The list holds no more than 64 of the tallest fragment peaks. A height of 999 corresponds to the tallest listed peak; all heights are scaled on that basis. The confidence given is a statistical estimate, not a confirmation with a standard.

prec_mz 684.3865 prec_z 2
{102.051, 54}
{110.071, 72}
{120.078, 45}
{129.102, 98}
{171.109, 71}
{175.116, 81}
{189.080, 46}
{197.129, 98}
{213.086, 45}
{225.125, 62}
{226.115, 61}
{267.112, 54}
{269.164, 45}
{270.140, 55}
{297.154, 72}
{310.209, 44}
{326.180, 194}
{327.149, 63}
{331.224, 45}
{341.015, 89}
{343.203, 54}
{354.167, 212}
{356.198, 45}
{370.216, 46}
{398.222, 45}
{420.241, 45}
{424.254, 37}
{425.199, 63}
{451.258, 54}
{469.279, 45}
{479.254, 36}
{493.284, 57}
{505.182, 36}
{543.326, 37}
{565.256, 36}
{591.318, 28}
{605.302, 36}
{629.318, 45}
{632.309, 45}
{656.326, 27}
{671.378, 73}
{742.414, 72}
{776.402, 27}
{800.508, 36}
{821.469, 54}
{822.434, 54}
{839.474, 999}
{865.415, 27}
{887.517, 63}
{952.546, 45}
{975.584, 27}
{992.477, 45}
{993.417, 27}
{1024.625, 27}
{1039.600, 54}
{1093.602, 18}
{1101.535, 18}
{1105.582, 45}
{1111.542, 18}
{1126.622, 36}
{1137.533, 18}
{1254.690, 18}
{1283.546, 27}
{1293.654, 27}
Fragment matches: 175.116 = y1 +R, 343.203 = y3 +PA, 543.326 = y5 +SL, 671.378 = y7 +GA, 742.414 = y8 +A, 839.474 = y9 +P, 420.241 = y9 2+, 952.546 = y10 +L, 1039.600 = y11 +S, 1126.622 = y12 +S, 1254.690 = y14 +GA, 171.109 = b2 +LG, 326.180 = y3-NH3, 821.469 = y9-H2O, 822.434 = y9-NH3, 297.154 = int PAGA
Ranking:
1. LGASSLPAGASLPAR - 99%
Mass error: +1.2 ppm
Intensity explained: 46%
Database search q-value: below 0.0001
Protein: Amino acid transporter heavy chain SLC3A2 (SLC3A2, Q7YQK3)
Position in protein: 477-491
Species: Oryctolagus cuniculus
Neutral mass: 1366.758 Da
Order not shown by the fragments: G9-A10, S11-L12, P13-A14

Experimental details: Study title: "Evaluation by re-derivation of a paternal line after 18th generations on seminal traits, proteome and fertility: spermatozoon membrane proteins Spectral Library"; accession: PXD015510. The sample is from Oryctolagus cuniculus cuniculus. Sample conditions: strain: paternal line R; material: spermatozoa. Digestion enzyme: trypsin. MS/MS acquired on TripleTOF 5600.